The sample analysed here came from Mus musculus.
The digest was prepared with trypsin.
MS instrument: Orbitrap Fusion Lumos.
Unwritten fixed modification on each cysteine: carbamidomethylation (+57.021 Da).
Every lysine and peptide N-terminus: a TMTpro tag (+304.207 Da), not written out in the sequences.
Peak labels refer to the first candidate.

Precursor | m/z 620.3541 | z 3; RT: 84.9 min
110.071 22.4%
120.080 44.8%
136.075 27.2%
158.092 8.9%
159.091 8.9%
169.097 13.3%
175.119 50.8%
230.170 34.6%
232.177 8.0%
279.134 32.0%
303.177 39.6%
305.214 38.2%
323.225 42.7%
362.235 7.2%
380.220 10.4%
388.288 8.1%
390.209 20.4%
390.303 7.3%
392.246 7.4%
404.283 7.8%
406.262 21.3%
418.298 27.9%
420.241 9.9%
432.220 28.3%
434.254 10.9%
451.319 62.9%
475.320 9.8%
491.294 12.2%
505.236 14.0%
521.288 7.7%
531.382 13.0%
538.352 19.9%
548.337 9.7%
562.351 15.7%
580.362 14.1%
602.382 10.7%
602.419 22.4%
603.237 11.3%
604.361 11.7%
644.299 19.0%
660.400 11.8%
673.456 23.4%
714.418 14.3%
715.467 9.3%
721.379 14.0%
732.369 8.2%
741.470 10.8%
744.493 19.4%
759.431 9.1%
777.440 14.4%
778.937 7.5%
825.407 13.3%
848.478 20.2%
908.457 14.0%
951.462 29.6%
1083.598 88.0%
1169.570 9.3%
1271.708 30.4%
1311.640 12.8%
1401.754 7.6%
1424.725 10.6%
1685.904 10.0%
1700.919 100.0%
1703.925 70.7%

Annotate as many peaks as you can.
* 120.080 = imm(F)
* 158.092 = y1-NH3
* 175.119 = y1
* 303.177 = y2
* 305.214 = tag ion
* 390.303 = a1
* 418.298 = b1
* 432.220 = y3
* 531.382 = b2
* 602.419 = b3
* 644.299 = y5
* 673.456 = b4
* 714.418 = b11(2+)
* 721.379 = y13(2+)
* 744.493 = b5
* 778.937 = b12(2+)
* 951.462 = y8-NH3
* 1169.570 = y10-NH3
* 1311.640 = y12-NH3
* 1424.725 = y13-NH3

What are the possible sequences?
- ILAAAFPARPDEQR (confident, 99%)

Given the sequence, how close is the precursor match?
The calculated m/z equals 620.3535; accordingly, the error equals +1.0 ppm.

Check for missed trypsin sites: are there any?
None.

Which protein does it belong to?
Tensin-2 (Tns2, Q8CGB6), residues 140 to 153.

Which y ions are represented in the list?
y1, y2, y3, y5 and y13.